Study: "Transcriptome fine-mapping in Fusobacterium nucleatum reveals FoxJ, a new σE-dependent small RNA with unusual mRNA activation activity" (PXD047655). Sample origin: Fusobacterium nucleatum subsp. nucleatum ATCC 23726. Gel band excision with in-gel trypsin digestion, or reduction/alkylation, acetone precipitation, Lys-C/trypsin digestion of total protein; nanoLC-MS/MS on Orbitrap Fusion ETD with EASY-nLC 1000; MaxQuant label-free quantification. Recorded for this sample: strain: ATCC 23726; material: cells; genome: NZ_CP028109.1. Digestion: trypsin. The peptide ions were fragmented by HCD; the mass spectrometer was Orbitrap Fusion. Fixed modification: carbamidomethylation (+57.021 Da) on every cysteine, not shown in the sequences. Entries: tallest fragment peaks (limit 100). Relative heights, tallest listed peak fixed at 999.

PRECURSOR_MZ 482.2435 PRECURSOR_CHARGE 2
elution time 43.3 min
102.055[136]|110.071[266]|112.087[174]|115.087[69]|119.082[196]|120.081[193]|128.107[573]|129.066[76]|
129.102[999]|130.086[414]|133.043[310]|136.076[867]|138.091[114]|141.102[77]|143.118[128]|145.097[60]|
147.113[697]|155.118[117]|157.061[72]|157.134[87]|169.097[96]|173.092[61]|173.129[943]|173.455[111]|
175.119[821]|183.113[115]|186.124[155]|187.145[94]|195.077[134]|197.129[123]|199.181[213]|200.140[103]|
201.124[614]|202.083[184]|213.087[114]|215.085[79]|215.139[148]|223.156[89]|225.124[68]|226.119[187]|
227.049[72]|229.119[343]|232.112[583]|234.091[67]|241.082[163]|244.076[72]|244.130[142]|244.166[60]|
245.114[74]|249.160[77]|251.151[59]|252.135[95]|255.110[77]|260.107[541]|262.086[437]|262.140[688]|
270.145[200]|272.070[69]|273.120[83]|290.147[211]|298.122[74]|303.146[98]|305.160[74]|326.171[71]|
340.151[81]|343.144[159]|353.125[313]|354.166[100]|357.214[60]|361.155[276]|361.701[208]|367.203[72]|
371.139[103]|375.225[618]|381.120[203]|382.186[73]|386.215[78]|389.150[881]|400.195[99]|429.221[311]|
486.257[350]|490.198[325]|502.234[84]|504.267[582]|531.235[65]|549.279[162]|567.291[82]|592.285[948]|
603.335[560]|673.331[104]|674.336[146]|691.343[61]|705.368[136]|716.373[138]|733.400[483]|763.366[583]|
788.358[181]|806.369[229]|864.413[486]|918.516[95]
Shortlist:
1) VTCVEIDK - 99%
Elemental formula: C40H70N10O15S
Error: -1.9 ppm
Explained intensity: 43%
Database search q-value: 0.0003
From protein: Ribosomal RNA small subunit methyltransferase A (ksgA, D5RFY6)
Protein positions: 57-64
Protein's organism: Fusobacterium nucleatum
Precursor neutral mass: 962.472 Da
Residues the ladder does not order: none
Fragment matches:
147.113  y1
262.140  y2
375.225  y3
504.267  y4
603.335  y5
763.366  y6
382.186  y6++
864.413  y7
201.124  b2
361.155  b3
129.102  y1-H2O
130.086  y1-NH3
244.130  y2-H2O
245.114  y2-NH3
357.214  y3-H2O
486.257  y4-H2O
183.113  b2-H2O
343.144  b3-H2O
173.129  a2
371.139  int. CVE-H2O
389.150  int. CVE
490.198  int. TCVE
502.234  int. CVEI
102.055  immonium E
133.043  immonium C(cam)